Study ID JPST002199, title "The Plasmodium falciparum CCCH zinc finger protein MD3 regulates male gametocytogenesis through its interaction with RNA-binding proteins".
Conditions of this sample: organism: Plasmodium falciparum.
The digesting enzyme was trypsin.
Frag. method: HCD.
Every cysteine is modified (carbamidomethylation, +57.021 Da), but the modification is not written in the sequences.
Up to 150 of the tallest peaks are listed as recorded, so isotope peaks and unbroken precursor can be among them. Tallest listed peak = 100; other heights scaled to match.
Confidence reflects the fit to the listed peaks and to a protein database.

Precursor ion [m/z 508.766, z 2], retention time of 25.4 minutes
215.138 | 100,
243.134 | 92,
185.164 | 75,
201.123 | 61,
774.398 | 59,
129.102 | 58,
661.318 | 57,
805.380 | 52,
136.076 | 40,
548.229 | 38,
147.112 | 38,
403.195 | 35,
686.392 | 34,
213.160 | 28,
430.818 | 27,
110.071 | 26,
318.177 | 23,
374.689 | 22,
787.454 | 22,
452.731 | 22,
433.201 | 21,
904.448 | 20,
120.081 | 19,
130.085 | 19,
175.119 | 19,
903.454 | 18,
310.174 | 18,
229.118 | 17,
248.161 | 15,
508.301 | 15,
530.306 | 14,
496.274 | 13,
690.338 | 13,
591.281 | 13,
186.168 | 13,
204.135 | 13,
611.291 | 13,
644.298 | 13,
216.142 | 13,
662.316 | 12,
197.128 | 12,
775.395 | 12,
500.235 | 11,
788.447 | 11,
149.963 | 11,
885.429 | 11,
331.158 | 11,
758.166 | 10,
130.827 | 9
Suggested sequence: IEILDDNGK (confidence 0.99)
Modifications: none | Chemical formula: C43H73N11O17 | Intensity explained: 52% | Measured neutral mass: 1015.517 Da | Order not fixed by the main ion series: none
Matched peaks: 129.102 y1-H2O; 130.085 y1-NH3; 147.112 y1; 201.123 int. LD-CO; 204.135 y2; 215.138 a2; 216.142 a2 M+1; 229.118 int. LD; 243.134 b2; 318.177 y3; 331.158 y6++; 433.201 y4; 548.229 y5; 644.298 y6-NH3; 661.318 y6; 662.316 y6 M+1; 774.398 y7; 775.395 y7 M+1; 885.429 y8-H2O; 903.454 y8